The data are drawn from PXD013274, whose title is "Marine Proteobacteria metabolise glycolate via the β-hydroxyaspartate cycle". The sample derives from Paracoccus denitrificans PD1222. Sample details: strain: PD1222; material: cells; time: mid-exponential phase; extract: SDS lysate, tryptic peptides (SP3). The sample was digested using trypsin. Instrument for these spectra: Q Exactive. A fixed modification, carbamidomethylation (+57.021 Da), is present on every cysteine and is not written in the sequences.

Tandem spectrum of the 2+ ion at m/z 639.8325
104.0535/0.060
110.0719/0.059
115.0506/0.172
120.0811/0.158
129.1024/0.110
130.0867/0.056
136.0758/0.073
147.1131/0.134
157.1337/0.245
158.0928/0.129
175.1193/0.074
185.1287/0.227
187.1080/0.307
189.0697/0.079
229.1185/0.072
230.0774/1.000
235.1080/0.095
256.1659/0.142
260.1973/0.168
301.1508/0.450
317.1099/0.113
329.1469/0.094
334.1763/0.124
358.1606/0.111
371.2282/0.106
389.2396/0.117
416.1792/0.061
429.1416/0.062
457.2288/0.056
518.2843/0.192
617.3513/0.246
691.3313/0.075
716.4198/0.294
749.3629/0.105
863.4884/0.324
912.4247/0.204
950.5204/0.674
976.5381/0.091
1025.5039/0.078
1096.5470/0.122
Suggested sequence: GGDVSFVVEELK (confidence 99%)
Mass error: +0.1 ppm; Intensity explained: 73%; Backbone bonds with an ion: 10 of 11; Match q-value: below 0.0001; Organism: Paracoccus denitrificans; Measured neutral mass: 1277.650 Da; Residues the ladder does not order: none
Fragment assignments:
y1	147.1131
y2	260.1973
y3	389.2396
y4	518.2843
y5	617.3513
y6	716.4198
y7	863.4884
y8	950.5204
b2	115.0506
b3	230.0774
b4	329.1469
b5	416.1792
y1-H2O	129.1024
y1-NH3	130.0867
y3-H2O	371.2282
a4	301.1508
internal VS	187.1080
internal VE	229.1185
internal SF	235.1080
internal VSF	334.1763
internal VEE	358.1606
internal VVEE	457.2288
immonium F	120.0811